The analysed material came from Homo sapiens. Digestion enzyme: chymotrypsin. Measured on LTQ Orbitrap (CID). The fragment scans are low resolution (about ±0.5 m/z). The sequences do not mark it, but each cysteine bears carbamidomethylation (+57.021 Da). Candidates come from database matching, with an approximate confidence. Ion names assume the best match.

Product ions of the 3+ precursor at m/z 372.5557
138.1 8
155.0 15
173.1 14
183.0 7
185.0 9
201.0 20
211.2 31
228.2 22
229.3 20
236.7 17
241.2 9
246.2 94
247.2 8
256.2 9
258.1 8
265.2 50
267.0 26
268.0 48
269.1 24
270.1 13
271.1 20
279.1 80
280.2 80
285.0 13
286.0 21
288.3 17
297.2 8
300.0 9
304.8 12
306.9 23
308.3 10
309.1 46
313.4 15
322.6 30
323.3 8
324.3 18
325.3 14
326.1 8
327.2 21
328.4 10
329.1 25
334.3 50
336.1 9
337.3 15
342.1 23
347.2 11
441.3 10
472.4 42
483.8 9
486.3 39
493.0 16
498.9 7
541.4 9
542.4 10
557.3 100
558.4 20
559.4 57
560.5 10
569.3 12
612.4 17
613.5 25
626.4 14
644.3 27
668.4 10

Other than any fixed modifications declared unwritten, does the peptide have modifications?
Nope.

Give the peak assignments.
m/z 288.3: y2
m/z 472.4: y4
m/z 559.4: y5
m/z 486.3: b4
m/z 557.3: b5
m/z 279.1: b5^2
m/z 644.3: b6
m/z 322.6: b6^2
m/z 493.0: b9^2
m/z 498.9: y9-18^2
m/z 626.4: b6-18
m/z 558.4: b5 isotope
m/z 560.5: y5 isotope

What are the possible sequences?
TRDLASIARL
Match probability: 99%